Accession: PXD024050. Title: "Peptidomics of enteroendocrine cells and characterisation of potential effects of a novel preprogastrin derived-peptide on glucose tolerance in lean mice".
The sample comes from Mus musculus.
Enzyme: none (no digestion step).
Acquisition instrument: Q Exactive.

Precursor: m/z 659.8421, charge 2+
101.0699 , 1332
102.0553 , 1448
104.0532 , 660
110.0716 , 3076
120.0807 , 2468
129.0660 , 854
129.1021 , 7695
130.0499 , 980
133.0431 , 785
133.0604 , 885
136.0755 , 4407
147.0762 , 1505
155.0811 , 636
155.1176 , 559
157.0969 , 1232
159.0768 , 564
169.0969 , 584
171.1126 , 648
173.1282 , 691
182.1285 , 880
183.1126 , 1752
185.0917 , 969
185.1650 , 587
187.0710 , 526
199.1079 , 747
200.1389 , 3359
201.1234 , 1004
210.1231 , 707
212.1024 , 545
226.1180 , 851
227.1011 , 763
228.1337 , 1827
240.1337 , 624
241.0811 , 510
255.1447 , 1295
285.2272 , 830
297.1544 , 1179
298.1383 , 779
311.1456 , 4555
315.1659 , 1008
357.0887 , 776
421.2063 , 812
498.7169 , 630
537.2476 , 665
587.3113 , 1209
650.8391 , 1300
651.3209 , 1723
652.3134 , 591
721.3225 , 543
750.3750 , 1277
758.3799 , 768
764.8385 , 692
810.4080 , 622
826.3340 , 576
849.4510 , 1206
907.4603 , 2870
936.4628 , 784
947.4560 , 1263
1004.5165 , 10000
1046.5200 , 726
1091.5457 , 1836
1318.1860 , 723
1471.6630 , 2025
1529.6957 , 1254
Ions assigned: 255.1447 is y2, 810.4080 is y7, 907.4603 is y8, 1004.5165 is y9, 1091.5457 is y10, 228.1337 is b2, 315.1659 is b3, 210.1231 is b2-18, 297.1544 is b3-18, 298.1383 is b3-17, 947.4560 is b9-18, 1046.5200 is b10-18, 101.0699 is a1, 200.1389 is a2, 650.8391 is prec-18^2+, 651.3209 is prec-17^2+, 102.0553 is E immonium, 110.0716 is H immonium
Proposed peptide: QVSPPNENVVVH (prob. 0.90)
Mods: none
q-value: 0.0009
Precursor neutral mass: 1317.670 Da
Order taken from the database: Q1-V2, N6-V10, V11-H12